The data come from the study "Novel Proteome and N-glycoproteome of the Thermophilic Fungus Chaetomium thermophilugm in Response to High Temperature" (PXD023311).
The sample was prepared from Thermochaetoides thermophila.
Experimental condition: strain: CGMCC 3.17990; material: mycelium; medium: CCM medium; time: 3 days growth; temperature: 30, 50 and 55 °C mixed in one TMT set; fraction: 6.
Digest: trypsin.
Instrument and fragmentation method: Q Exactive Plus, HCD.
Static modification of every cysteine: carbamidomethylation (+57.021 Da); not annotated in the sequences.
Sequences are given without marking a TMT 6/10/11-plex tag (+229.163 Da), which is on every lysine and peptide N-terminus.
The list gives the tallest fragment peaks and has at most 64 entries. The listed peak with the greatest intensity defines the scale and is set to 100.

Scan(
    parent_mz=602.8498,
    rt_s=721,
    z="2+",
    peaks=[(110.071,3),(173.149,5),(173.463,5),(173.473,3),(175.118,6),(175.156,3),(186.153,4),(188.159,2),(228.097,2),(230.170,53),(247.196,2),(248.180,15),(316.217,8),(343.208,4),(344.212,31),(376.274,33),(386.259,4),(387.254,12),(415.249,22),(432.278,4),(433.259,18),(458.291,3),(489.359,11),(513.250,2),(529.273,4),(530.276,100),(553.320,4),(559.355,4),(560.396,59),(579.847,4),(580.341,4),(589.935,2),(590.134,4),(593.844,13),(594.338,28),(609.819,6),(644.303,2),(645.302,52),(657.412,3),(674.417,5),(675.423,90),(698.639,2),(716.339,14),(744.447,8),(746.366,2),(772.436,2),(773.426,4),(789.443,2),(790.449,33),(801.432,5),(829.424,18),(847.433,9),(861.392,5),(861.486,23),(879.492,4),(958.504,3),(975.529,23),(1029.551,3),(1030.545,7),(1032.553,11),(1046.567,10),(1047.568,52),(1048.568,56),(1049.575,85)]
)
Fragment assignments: [(376.274, "y1"), (489.359, "y2"), (560.396, "y3"), (675.423, "y4"), (790.449, "y5"), (861.486, "y6"), (344.212, "b1"), (415.249, "b2"), (530.276, "b3"), (645.302, "b4"), (716.339, "b5"), (829.424, "b6"), (657.412, "y4-H2O"), (772.436, "y5-H2O"), (773.426, "y5-NH3"), (513.250, "b3-NH3"), (316.217, "a1"), (387.254, "a2"), (801.432, "a6"), (593.844, "parent-H2O²⁺"), (594.338, "parent-NH3²⁺"), (230.170, "whole tag")]
Peptide candidates:
1) NAN(+0.98)DALK [99%]
Mods: deamidation on N3; Elemental formula: C46[13C]8H91N11[15N]2O17; Calculated monoisotopic mass: 1203.6865 Da; Backbone bonds with an ion: 6 of 6; Protein: Small ribosomal subunit protein eS1 (RPS1, G0S7T8); Position in protein: 56-62; Protein's organism: Chaetomium thermophilum